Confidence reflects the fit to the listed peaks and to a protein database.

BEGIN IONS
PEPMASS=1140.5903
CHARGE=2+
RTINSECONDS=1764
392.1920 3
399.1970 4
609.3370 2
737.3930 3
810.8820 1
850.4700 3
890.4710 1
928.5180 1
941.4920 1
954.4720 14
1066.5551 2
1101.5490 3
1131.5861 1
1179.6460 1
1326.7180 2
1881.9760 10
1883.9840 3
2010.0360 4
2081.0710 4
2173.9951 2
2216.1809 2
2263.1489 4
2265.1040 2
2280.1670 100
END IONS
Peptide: AQAQPIQLTDLFPGM(+15.99)TYTLR (90%)
Mods: oxidation on M15
Molecular formula: C102H162N26O31S
Theoretical neutral mass: 2279.1620 Da
Error: +1.8 ppm
Matched intensity: 90%
Bond coverage: 9 of 19
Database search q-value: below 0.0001
Source protein: Neurofascin (Nfasc, Q810U3)
Observed mass: 2279.166 Da
Residues whose order the peaks leave open: A1-Q2, P5-I6, T9-D10, P13-R20
What each peak is: y8 at 954.47; y9 at 1101.55; y16 at 1881.98; y16^2+ at 941.49; y17 at 2010.04; y18 at 2081.07; b4 at 399.20; b6 at 609.34; b7 at 737.39; b8 at 850.47; b10 at 1066.56; b11 at 1179.65; b12 at 1326.72; y8-CH4SO at 890.47; p-H2O^2+ at 1131.59; p at 2280.17

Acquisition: The sample derives from Mus musculus. Camk2a+ excitatory neurons in mice were labelled in vivo with a cell-type-specific BONCAT tool (mutant PheRS expressed under Camk2a-Cre), brain regions were dissected, and labelled nascent proteins were enriched and analysed by LC-MS. These runs compare cortex from a BONCAT transgenic mouse with a wild-type background control to identify labelled neuronal proteins. The sample: extract: BONCAT-labelled protein enrichment (DBCO beads). Enzyme: trypsin. For these measurements the instrument was timsTOF Pro.